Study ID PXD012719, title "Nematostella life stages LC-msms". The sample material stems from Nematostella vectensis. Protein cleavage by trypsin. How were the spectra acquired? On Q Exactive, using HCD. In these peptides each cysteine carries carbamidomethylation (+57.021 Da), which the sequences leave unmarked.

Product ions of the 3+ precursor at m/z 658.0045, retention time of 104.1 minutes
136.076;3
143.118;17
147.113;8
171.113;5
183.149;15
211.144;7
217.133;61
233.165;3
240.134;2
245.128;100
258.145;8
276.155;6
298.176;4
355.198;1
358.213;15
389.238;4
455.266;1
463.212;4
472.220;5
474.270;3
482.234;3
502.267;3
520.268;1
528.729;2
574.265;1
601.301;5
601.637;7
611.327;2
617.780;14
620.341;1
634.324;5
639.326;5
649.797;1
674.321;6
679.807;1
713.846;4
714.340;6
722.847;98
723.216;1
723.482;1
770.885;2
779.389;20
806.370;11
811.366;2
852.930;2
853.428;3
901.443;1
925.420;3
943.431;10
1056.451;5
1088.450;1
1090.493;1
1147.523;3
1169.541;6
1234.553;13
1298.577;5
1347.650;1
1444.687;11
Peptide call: AVPFIPISGFHGDNMLEK
How sure: 99%
Mods: none
Cleavages seen: 14 of 17
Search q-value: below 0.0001
Precursor neutral mass: 1970.992 Da
Peaks accounted for: a2 at 143.118; y1 at 147.113; b2 at 171.113; int. IP-CO at 183.149; int. IP at 211.144; int. PF-CO at 217.133; int. PF at 245.128; y2-H2O at 258.145; y2 at 276.155; int. PIS at 298.176; int. PISG at 355.198; int. PFI at 358.213; y3 at 389.238; int. PFIP at 455.266; y8-H2O 2+ at 463.212; y8 2+ at 472.220; y4-H2O at 502.267; y10 2+ at 574.265; y16 3+ at 601.301; y16 3+ iso1 at 601.637; y11 2+ at 617.780; y5 at 634.324; int. PISGFH at 639.326; y12 2+ at 674.321; y13-H2O 2+ at 713.846; y13-NH3 2+ at 714.340; y13 2+ at 722.847; y14-NH3 2+ at 770.885; y14 2+ at 779.389; y7 at 806.370; y15 2+ at 852.930; y15 2+ iso1 at 853.428; y16 2+ at 901.443; y8-H2O at 925.420; y8 at 943.431; y9 at 1090.493; y10 at 1147.523; y11 at 1234.553; y12 at 1347.650; y13 at 1444.687